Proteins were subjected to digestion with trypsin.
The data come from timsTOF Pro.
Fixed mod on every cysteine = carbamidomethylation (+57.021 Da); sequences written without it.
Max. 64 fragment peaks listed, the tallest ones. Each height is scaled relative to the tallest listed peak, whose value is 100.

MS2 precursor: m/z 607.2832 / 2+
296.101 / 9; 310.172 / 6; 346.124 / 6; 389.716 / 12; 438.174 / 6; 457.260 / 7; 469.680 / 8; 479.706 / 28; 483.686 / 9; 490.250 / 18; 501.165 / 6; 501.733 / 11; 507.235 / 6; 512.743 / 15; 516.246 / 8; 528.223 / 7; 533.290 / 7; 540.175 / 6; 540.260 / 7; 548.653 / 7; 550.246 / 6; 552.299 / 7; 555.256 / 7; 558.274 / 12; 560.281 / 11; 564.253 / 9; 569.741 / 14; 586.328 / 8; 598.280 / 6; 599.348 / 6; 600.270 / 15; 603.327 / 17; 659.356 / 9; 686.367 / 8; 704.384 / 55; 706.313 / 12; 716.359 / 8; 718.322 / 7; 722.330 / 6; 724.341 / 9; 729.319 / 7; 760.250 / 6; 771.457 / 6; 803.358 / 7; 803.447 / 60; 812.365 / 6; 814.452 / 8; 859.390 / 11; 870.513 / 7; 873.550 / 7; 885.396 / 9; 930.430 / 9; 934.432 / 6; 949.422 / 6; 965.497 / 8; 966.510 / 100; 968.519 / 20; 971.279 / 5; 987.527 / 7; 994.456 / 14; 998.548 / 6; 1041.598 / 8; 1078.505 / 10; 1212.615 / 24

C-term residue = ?
K (lysine).

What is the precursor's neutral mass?
Applying (m/z − 1.00728) × 2 yields 1212.552 Da.

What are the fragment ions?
{"y4": 490.25, "y5": 603.33, "y6": 704.38, "y7": 803.45, "y8": 966.51, "b6": 724.34, "y6-18": 686.37, "y9-17^2": 555.26, "b6-18": 706.31, "p-18^2": 598.28}

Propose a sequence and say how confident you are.
SCYVTLEDVK
Confidence in the match: very strong